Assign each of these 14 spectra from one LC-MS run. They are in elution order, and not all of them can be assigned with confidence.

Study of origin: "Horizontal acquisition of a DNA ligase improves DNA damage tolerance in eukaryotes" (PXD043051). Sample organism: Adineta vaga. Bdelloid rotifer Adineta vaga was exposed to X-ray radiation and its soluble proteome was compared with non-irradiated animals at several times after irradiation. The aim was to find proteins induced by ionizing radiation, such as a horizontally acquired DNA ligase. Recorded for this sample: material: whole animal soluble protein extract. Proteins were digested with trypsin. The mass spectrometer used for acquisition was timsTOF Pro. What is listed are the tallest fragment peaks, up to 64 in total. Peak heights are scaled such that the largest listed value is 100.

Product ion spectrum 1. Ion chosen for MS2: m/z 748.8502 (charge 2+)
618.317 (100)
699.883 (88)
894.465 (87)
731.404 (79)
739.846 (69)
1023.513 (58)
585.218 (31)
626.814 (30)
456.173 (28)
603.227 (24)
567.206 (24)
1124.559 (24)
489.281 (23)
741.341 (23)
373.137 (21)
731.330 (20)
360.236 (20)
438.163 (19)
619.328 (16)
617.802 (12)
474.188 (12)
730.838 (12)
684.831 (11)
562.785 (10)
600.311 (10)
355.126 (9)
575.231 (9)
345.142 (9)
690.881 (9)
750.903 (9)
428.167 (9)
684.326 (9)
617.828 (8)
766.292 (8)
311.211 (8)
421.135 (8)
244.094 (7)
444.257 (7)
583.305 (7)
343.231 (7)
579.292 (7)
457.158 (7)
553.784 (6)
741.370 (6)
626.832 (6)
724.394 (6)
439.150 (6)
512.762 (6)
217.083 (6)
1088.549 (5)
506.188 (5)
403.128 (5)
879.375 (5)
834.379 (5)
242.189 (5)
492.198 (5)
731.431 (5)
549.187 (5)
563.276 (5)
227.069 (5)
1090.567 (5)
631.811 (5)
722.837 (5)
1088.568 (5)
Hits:
* EDQTEYLEEK[Carbamidomethyl]R (likely, 75%)
* another sequence or form (long shot, 25%)
Interpreted peaks: 360.236 = y2+, 489.281 = y3+, 618.317 = y4+, 731.404 = y5+, 894.465 = y6+, 1023.513 = y7+, 1124.559 = y8+, 562.785 = y8++, 626.814 = y9++, 684.326 = y10++, 373.137 = b3+, 474.188 = b4+, 603.227 = b5+, 766.292 = b6+, 879.375 = b7+, 600.311 = y4-H2O+, 553.784 = y8-H2O++, 617.802 = y9-H2O++, 227.069 = b2-H2O+, 355.126 = b3-H2O+, 456.173 = b4-H2O+, 457.158 = b4-NH3+, 585.218 = b5-H2O+, 217.083 = a2+, 345.142 = a3+, 575.231 = a5+, 739.846 = p-H2O++, 244.094 = DQ internal, 684.831 = y10++ iso1

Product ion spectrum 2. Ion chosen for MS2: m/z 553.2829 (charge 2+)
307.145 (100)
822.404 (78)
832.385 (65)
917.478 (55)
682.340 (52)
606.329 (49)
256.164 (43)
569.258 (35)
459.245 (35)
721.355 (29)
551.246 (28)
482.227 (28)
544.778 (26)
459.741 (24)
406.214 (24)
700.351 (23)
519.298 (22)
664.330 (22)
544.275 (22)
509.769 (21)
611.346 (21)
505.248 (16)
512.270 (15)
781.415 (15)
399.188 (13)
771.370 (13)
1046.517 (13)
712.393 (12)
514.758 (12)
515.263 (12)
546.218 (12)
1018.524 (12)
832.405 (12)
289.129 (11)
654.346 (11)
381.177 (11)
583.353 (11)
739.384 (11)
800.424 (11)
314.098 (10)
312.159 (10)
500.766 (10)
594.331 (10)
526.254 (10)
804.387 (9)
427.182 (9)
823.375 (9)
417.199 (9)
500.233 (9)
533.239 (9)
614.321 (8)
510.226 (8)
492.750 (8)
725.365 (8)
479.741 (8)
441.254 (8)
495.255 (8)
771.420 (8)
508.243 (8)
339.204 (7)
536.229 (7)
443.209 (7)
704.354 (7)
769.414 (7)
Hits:
* ST[Dehydrated]LTDSLVC[Carbamidomethyl]K (toss-up, 45%)
* STLT[Dehydrated]DSLVC[Carbamidomethyl]K (long shot, 5%)
* S[Dehydrated]TLTDSLVC[Carbamidomethyl]K (long shot, 5%)
* another sequence or form (toss-up, 45%)
Same sequence; the site is what is uncertain.
Interpreted peaks under the best match: 307.145 = y2+, 406.214 = y3+, 519.298 = y4+, 606.329 = y5+, 721.355 = y6+, 822.404 = y7+, 1018.524 = y9+, 509.769 = y9++, 500.233 = b5+, 700.351 = b7+, 804.387 = y7-H2O+, 917.478 = y8-H2O+, 459.245 = y8-H2O++, 459.741 = y8-NH3++, 500.766 = y9-H2O++, 482.227 = b5-H2O+, 569.258 = b6-H2O+, 682.340 = b7-H2O+, 781.415 = b8-H2O+, 256.164 = a3+, 544.275 = p-H2O++, 544.778 = p-NH3++, 417.199 = LTDS internal

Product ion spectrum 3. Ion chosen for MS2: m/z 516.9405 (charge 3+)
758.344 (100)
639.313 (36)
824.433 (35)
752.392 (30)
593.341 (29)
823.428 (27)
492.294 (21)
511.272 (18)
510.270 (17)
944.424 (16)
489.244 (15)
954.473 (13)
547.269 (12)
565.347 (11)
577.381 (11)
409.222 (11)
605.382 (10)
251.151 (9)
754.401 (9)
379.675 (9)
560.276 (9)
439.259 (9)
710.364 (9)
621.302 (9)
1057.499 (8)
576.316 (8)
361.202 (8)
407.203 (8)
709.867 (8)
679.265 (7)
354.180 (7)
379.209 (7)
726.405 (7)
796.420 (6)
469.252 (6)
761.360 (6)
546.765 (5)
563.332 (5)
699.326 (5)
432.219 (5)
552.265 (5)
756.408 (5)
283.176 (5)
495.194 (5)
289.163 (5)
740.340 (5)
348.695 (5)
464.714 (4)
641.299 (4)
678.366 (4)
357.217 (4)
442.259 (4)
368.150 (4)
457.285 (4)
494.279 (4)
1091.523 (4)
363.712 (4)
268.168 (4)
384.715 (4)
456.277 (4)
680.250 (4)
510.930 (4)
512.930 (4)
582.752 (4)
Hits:
* IHLQLWDT[Dehydrated]AGQER (toss-up, 45%)
* IHLQLWD[Dehydrated]TAGQER (long shot, 25%)
* IHLQIWDT[Dehydrated]AGQER (long shot, 20%)
Interpreted peaks under the best match: 432.219 = y3+, 489.244 = y4+, 560.276 = y5+, 758.344 = y7+, 379.675 = y7++, 944.424 = y8+, 1057.499 = y9+, 251.151 = b2+, 492.294 = b4+, 605.382 = b5+, 740.340 = y7-H2O+, 577.381 = a5+, 510.930 = p-H2O+++, 379.209 = HLQ internal

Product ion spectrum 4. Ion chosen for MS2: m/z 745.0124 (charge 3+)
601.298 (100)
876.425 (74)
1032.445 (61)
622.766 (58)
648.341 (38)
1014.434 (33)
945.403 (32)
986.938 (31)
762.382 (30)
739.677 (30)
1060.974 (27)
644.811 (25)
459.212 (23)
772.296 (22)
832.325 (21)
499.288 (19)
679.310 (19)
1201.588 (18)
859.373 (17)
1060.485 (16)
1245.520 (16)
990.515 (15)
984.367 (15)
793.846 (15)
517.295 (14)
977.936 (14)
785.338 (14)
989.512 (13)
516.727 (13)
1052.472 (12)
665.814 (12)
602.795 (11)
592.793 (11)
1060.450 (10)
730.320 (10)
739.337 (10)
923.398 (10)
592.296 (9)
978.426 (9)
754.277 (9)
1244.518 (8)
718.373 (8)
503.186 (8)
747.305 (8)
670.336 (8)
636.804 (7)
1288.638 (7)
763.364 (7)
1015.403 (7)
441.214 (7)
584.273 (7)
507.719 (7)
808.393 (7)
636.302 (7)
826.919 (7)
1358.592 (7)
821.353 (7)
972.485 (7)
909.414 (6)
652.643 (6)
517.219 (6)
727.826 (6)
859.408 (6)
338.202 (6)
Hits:
* IFC[Carbamidomethyl]C[Carbamidomethyl]HGGLSPDLPSM[Oxidation]EQIR (likely, 70%)
* IFC[Carbamidomethyl]C[Carbamidomethyl]HGGLSPDLP[Oxidation]SMEQIR (long shot, 5%)
* another sequence or form (long shot, 25%)
Same sequence; the site is what is uncertain.
Interpreted peaks under the best match: 876.425 = y7+, 989.512 = y8+, 1201.588 = y10+, 601.298 = y10++, 1288.638 = y11+, 644.811 = y11++, 826.919 = y15++, 986.938 = y17++, 1060.485 = y18++, 832.325 = b7+, 945.403 = b8+, 1032.445 = b9+, 516.727 = b9++, 1244.518 = b11+, 622.766 = b11++, 679.310 = b12++, 727.826 = b13++, 859.408 = y7-NH3+, 972.485 = y8-NH3+, 592.296 = y10-H2O++, 592.793 = y10-NH3++, 636.302 = y11-NH3++, 977.936 = y17-H2O++, 978.426 = y17-NH3++, 1014.434 = b9-H2O+, 507.719 = b9-H2O++, 739.337 = p-NH3+++, 636.804 = y11-NH3++ iso1, 990.515 = y8+ iso1

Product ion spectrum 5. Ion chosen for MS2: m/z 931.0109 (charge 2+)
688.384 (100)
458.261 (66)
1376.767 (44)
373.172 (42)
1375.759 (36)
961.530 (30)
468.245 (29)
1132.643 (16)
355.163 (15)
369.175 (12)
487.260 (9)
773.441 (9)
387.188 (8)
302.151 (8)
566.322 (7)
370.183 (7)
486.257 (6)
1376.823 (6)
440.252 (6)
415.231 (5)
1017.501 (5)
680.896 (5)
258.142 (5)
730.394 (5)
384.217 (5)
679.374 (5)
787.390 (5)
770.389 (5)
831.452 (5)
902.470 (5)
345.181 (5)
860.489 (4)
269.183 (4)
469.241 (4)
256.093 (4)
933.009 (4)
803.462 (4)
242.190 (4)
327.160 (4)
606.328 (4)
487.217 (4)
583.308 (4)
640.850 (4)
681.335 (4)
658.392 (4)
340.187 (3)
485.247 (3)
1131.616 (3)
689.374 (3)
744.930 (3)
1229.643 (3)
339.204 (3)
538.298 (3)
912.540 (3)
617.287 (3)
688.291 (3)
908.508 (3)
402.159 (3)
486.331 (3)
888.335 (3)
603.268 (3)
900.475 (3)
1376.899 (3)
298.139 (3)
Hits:
* TVDGIPFGITSNK[Carbamidomethyl]DVLK (toss-up, 60%)
* another sequence or form (toss-up, 40%)
Interpreted peaks: 773.441 = y6+, 860.489 = y7+, 961.530 = y8+, 1131.616 = y10+, 566.322 = y10++, 1375.759 = y12+, 688.384 = y12++, 744.930 = y13++, 373.172 = b4+, 486.257 = b5+, 583.308 = b6+, 787.390 = b8+, 900.475 = b9+, 679.374 = y12-H2O++, 298.139 = b3-H2O+, 355.163 = b4-H2O+, 468.245 = b5-H2O+, 458.261 = a5+, 302.151 = PFG internal, 415.231 = GIPF internal, 1376.767 = y12+ iso1

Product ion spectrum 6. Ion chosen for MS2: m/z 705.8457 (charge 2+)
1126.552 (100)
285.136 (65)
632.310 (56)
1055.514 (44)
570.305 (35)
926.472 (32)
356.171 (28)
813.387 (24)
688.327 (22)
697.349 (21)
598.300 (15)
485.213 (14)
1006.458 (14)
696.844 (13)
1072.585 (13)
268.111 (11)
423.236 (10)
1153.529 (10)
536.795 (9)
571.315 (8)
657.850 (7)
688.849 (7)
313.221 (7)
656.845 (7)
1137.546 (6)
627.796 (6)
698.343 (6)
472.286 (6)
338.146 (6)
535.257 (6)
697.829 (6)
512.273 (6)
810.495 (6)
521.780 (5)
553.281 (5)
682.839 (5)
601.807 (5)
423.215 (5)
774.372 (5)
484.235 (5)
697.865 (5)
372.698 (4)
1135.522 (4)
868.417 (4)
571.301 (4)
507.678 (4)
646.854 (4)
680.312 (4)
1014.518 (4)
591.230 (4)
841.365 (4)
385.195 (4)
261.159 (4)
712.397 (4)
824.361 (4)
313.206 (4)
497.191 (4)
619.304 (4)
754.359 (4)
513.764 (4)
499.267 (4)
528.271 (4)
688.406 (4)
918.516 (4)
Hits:
* FHAELNEFFTR (near certain, 99%)
Molecular formula: C66H91N17O18 | Mass error: +2.9 ppm | Matched intensity: 63% | Termini: one end was not made by the enzyme | Order not shown by the fragments: N6-E7, T10-R11
Interpreted peaks: 423.236 = y3+, 570.305 = y4+, 813.387 = y6+, 926.472 = y7+, 1055.514 = y8+, 1126.552 = y9+, 632.310 = y10++, 285.136 = b2+, 356.171 = b3+, 485.213 = b4+, 598.300 = b5+, 1135.522 = b9+, 553.281 = y4-NH3+, 824.361 = b7-NH3+, 696.844 = p-H2O++, 338.146 = HAE internal, 697.349 = p-H2O++ iso1

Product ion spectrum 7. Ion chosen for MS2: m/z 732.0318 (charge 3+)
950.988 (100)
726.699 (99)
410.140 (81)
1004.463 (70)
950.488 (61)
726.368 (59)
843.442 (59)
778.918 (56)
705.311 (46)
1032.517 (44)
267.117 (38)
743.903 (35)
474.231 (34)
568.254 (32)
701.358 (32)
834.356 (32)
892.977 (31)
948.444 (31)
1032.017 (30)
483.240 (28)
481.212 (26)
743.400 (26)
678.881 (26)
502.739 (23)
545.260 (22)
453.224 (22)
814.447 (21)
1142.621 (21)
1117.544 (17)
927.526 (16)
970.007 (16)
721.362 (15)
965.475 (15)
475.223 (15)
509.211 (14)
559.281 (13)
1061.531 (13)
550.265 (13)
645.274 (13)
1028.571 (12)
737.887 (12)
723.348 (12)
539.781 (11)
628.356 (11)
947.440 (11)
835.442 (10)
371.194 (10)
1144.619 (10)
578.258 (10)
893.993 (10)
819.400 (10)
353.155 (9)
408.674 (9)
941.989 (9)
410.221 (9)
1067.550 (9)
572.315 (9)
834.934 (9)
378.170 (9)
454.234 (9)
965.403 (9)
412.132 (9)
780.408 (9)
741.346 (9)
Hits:
* MYDVEAETINTLIRPDGEK (likely, 75%)
* another sequence or form (long shot, 25%)
Interpreted peaks: 545.260 = y5+, 701.358 = y6+, 814.447 = y7+, 927.526 = y8+, 1028.571 = y9+, 1142.621 = y10+, 628.356 = y11++, 678.881 = y12++, 743.400 = y13++, 778.918 = y14++, 843.442 = y15++, 892.977 = y16++, 950.488 = y17++, 1032.017 = y18++, 410.140 = b3+, 509.211 = b4+, 834.934 = y15-NH3++, 267.117 = a2+, 481.212 = a4+, 743.903 = y13++ iso1, 835.442 = y15-NH3++ iso1, 950.988 = y17++ iso1, 1032.517 = y18++ iso1

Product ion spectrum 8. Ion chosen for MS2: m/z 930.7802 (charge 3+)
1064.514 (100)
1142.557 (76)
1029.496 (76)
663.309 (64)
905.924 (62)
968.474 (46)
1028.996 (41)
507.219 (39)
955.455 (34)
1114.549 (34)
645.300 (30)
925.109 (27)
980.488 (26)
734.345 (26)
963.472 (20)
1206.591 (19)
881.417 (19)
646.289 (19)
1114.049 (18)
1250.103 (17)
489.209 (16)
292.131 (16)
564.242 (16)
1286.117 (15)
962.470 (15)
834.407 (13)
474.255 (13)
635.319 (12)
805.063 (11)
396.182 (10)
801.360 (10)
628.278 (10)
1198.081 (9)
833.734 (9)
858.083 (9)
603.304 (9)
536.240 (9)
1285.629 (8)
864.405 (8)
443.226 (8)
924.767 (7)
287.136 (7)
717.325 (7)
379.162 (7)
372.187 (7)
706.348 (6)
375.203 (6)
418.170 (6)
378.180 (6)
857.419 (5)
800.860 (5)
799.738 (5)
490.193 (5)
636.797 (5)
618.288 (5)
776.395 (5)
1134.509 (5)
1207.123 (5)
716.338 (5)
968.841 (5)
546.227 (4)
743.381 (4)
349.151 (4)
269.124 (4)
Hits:
* GYASQGVAFVPISGWHGDNMIEPTEK (very likely, 90%)
Molecular formula: C125H184N32O39S | Mass error: +2.5 ppm | Matched intensity: 83% | Termini: one end was not made by the enzyme | Order not shown by the fragments: G1-Y2, P11-I12, S13-I21, P23-K26
Interpreted peaks: 474.255 = y4+, 603.304 = y5+, 800.860 = y14++, 905.924 = y16++, 955.455 = y17++, 1028.996 = y18++, 1064.514 = y19++, 1114.049 = y20++, 1142.557 = y21++, 1206.591 = y22++, 1250.103 = y23++, 833.734 = y23+++, 1285.629 = y24++, 857.419 = y24+++, 292.131 = b3+, 379.162 = b4+, 507.219 = b5+, 564.242 = b6+, 663.309 = b7+, 734.345 = b8+, 881.417 = b9+, 980.488 = b10+, 1198.081 = y22-NH3++, 489.209 = b5-H2O+, 490.193 = b5-NH3+, 546.227 = b6-H2O+, 645.300 = b7-H2O+, 646.289 = b7-NH3+, 716.338 = b8-H2O+, 717.325 = b8-NH3+, 962.470 = b10-H2O+, 963.472 = b10-NH3+, 635.319 = a7+, 706.348 = a8+, 924.767 = p-H2O+++, 925.109 = p-NH3+++, 269.124 = ASQ-H2O internal, 287.136 = ASQ internal, 372.187 = SQGV internal, 375.203 = GVAF internal, 801.360 = y14++ iso1, 1029.496 = y18++ iso1, 1114.549 = y20++ iso1

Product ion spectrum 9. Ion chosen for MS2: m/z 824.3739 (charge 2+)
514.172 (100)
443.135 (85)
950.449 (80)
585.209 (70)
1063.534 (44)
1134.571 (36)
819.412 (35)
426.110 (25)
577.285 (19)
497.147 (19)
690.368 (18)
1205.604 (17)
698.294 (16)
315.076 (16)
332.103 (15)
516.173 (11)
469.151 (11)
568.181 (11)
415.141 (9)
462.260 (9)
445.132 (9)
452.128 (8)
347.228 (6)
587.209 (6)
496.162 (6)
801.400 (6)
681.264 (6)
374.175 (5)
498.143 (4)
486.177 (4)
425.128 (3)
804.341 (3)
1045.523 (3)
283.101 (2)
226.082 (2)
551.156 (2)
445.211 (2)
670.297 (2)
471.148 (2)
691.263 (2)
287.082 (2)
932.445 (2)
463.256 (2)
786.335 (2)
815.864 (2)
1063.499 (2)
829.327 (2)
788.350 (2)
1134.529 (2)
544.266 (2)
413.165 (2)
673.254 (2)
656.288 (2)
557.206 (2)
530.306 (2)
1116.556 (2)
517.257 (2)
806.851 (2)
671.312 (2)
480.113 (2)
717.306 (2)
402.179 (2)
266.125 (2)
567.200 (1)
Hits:
* C[Pyro-carbamidomethyl]GNQAAIMELDDSLK (likely, 70%)
* another sequence or form (long shot, 30%)
Interpreted peaks: 347.228 = y3+, 462.260 = y4+, 577.285 = y5+, 690.368 = y6+, 819.412 = y7+, 950.449 = y8+, 1063.534 = y9+, 1134.571 = y10+, 1205.604 = y11+, 315.076 = b3+, 443.135 = b4+, 514.172 = b5+, 585.209 = b6+, 698.294 = b7+, 829.327 = b8+, 801.400 = y7-H2O+, 932.445 = y8-H2O+, 1045.523 = y9-H2O+, 1116.556 = y10-H2O+, 425.128 = b4-H2O+, 426.110 = b4-NH3+, 496.162 = b5-H2O+, 497.147 = b5-NH3+, 567.200 = b6-H2O+, 568.181 = b6-NH3+, 681.264 = b7-NH3+, 287.082 = a3+, 415.141 = a4+, 486.177 = a5+, 670.297 = a7+, 815.864 = p-NH3++, 374.175 = IME internal, 445.211 = AIME internal

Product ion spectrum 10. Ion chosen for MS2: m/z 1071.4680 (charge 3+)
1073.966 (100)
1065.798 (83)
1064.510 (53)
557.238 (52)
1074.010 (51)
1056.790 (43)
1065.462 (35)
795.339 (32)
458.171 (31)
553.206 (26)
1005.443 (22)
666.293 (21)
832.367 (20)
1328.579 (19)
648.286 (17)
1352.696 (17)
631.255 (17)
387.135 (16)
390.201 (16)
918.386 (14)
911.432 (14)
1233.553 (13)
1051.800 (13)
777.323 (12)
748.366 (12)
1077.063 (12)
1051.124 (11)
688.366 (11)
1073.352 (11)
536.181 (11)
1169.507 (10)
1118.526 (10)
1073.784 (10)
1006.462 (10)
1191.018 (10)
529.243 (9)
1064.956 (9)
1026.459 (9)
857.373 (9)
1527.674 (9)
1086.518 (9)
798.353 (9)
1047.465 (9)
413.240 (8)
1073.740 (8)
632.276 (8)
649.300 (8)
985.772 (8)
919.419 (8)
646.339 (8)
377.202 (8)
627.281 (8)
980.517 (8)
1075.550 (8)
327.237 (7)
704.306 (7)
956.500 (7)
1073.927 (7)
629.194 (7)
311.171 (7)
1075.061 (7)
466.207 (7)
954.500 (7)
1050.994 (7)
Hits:
* C[Carbamidomethyl]PEAVFQPSFLGM[Oxidation]ETAGIHETTYNSIMK plus a calcium ion in place of two protons (+37.947 Da), site not determined (long shot, 30%)
* another sequence or form (likely, 70%)
Interpreted peaks: 1086.518 = y9+, 1191.018 = y21++, 1328.579 = y23++, 387.135 = b3+, 458.171 = b4+, 557.238 = b5+, 704.306 = b6+, 832.367 = b7+, 529.243 = a5+, 1065.462 = p-H2O+++, 1065.798 = p-NH3+++, 649.300 = PSFLGM[Oxidation] internal

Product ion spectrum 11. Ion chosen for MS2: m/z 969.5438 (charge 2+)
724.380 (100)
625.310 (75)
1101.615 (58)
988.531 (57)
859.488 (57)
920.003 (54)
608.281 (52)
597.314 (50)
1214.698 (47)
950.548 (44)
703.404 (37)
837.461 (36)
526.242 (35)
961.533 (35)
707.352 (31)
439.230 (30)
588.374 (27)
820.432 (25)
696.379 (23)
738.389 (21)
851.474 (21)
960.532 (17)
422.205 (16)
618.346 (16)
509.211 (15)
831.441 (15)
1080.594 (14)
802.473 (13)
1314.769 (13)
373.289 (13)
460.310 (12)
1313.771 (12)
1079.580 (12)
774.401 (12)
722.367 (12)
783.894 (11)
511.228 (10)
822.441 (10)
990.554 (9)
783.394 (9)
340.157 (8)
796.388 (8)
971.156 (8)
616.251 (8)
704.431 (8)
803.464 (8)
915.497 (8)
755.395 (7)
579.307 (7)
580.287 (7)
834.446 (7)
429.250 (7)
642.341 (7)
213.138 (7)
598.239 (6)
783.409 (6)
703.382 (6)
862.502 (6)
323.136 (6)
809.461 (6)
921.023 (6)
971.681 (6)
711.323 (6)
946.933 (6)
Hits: unidentified

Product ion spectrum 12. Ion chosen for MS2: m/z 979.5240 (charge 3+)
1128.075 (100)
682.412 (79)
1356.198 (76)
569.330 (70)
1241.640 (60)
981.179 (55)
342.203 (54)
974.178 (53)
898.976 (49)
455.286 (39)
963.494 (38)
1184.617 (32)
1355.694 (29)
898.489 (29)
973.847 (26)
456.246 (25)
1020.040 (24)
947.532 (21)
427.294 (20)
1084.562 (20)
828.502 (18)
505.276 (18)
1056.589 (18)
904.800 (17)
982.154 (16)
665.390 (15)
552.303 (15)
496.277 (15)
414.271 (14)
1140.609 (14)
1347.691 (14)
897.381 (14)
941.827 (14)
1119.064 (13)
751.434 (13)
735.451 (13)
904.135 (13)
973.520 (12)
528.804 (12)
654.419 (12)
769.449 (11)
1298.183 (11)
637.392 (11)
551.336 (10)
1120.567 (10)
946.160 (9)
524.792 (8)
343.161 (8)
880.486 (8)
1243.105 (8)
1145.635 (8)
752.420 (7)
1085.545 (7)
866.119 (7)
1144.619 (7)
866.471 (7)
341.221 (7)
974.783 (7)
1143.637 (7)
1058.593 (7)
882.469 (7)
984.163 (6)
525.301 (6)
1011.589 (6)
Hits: no reliable match

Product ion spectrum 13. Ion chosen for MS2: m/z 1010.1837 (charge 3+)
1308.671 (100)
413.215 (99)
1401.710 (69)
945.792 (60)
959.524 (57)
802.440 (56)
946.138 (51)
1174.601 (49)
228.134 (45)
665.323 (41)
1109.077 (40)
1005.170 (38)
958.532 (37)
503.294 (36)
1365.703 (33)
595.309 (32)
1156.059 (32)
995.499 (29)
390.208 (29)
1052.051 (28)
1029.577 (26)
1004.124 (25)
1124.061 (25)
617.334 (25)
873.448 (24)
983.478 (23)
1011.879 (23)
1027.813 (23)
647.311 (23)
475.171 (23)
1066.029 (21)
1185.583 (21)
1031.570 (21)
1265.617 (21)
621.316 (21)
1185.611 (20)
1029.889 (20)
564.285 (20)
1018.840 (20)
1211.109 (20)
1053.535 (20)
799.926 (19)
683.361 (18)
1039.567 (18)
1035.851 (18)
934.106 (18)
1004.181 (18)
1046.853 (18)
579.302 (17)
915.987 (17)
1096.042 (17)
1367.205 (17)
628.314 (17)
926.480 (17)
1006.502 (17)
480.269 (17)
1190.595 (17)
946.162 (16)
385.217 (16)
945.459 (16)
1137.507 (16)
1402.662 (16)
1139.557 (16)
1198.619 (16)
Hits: no confident match

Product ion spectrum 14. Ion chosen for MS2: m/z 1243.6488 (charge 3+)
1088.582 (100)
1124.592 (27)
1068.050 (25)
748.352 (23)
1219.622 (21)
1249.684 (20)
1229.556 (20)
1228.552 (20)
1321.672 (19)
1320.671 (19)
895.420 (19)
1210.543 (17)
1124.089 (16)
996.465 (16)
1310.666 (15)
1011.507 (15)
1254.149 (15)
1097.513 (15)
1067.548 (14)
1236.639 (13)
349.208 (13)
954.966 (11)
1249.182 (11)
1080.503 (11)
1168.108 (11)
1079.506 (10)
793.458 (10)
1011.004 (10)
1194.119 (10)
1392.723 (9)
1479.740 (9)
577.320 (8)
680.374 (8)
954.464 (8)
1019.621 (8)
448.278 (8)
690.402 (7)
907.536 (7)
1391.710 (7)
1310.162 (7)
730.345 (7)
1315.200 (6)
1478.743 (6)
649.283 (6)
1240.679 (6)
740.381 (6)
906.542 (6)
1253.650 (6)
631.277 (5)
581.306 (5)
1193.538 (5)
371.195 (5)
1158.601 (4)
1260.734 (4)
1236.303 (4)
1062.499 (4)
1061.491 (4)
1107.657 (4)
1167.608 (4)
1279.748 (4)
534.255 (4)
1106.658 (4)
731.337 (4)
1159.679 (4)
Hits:
* EQIYDVFTTMPQNIQVILLSATM[Oxidation]PSDVLDVTTK with an M+2 precursor (likely, 80%)
* EQIYDVFTTMPQNIQVILLSATMP[Oxidation]SDVLDVTTK with an M+2 precursor (long shot, 10%)
Same sequence; the site is what is uncertain.
Interpreted peaks under the best match: 349.208 = y3+, 448.278 = y4+, 371.195 = b3+, 534.255 = b4+, 649.283 = b5+, 748.352 = b6+, 895.420 = b7+, 996.465 = b8+, 1097.513 = b9+, 1228.552 = b10+, 631.277 = b5-H2O+, 730.345 = b6-H2O+, 1079.506 = b9-H2O+, 1210.543 = b10-H2O+, 581.306 = PQNIQ internal, 680.374 = PQNIQV internal, 1080.503 = b9-H2O+ iso1, 1229.556 = b10+ iso1